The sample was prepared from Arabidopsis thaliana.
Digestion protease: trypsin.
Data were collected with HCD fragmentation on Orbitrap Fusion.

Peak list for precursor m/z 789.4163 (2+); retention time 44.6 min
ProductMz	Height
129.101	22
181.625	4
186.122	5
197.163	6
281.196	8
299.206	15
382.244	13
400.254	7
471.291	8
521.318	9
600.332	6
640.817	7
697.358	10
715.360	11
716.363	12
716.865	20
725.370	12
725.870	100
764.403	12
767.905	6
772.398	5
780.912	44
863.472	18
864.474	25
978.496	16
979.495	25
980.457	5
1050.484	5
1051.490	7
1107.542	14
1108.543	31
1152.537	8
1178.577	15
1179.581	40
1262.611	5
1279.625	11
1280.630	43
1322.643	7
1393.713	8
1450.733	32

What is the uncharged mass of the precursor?
(m/z − 1.00728) × 2 = 1576.818 Da.

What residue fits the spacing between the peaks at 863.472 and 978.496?
A difference of 115.024 is observed; it matches aspartate (D), residue mass 115.027.

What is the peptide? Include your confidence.
KGLTAEDVNEAFRK
How sure: 0.99

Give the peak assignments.
129.101: y1-H2O, 186.122: b2, 281.196: b3-H2O, 299.206: b3, 382.244: b4-H2O, 400.254: b4, 471.291: b5, 521.318: y4, 600.332: b6, 715.360: b7, 716.363: b13^2, 716.865: b13^2+i, 725.370: y13^2, 764.403: y6, 863.472: y7, 978.496: y8, 1107.542: y9, 1178.577: y10, 1279.625: y11

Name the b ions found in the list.
b2, b3, b4, b5, b6, b7 and b13.

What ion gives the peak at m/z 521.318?
m/z 521.318 represents y4, namely the last 4 residues (AFRK), charge 1+.

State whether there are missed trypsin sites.
Yes, 2; the enzyme did not cut after K1 and R13.